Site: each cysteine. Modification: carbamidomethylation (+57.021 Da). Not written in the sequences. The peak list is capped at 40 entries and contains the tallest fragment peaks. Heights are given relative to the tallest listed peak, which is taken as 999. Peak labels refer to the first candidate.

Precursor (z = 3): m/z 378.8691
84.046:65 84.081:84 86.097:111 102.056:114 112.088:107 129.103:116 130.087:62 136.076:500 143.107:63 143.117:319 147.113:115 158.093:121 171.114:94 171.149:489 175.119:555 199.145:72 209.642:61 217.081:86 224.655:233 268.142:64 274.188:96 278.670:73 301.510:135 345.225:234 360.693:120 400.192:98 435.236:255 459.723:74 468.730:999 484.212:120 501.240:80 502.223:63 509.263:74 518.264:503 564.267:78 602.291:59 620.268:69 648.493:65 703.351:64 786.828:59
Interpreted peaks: 175.12 is y1 | 435.24 is y3 | 360.69 is y5^2+ | 468.73 is y7^2+ | 518.26 is y8^2+ | 199.15 is b2 | 158.09 is y1-NH3 | 703.35 is y5-NH3 | 459.72 is y7-H2O^2+ | 509.26 is y8-H2O^2+ | 171.15 is a2 | 217.08 is internal-SE | 502.22 is internal-SERE | 84.05 is immonium E-H2O | 102.06 is immonium E | 112.09 is immonium R-NH3 | 136.08 is immonium Y
Proposed peptides: {"VVSEREPYR": 0.99}
Molecular formula: C49H79N15O16; Calculated monoisotopic mass: 1133.5829 Da; Mass error: +2.2 ppm; Explained intensity: 63%; Cleavages seen: 5 of 8; Taxon: Streptomyces peucetius; Observed mass: 1133.585 Da

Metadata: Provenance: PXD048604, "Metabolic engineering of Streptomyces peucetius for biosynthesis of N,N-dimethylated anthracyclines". Species sampled: Streptomyces peucetius subsp. caesius. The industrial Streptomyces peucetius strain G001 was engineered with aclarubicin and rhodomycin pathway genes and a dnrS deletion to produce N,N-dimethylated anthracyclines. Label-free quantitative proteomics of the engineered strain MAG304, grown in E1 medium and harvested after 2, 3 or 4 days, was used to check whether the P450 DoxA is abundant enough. The sample was digested using trypsin. Mass spectrometer Q Exactive HF, fragmentation HCD.